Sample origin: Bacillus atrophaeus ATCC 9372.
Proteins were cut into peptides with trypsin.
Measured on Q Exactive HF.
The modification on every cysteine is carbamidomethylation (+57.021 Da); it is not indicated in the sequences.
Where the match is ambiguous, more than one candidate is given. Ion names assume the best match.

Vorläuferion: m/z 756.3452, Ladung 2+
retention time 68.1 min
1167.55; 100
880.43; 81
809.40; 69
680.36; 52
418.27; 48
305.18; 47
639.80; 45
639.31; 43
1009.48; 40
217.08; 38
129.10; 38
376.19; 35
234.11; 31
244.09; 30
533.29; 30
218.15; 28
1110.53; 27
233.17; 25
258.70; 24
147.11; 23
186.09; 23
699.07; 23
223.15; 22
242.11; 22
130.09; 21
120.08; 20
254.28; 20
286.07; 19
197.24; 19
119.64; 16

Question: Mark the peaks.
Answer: y1 +K 147.11; y2 +A 218.15; y3 +S 305.18; y4 +I 418.27; y5 +D 533.29; y6 +F 680.36; y7 +E 809.40; y8 +A 880.43; y9 +E 1009.48; y10 +T 1110.53; y11 +G 1167.55; b2 +TD 217.08; y1-H2O 129.10; y1-NH3 130.09; y12-H2O^2 639.31; y12-NH3^2 639.80; int(QG) 186.09; int(DQ) 244.09; int(FDI) 376.19; Imm-F 120.08

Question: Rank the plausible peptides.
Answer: TDQGTEAEFDISAK (very high)

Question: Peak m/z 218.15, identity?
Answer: That's y2 at m/z 218.15, in other words the last 2 residues (AK), charge 1+.

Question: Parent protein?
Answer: PepSY domain-containing protein (BATR1942_04360, A0ABM5LVD8), residues 147 to 160.

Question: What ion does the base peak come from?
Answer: The ion y11 gives the peak at m/z 1167.55; it corresponds to the last 11 residues (GTEAEFDISAK), charge 1+.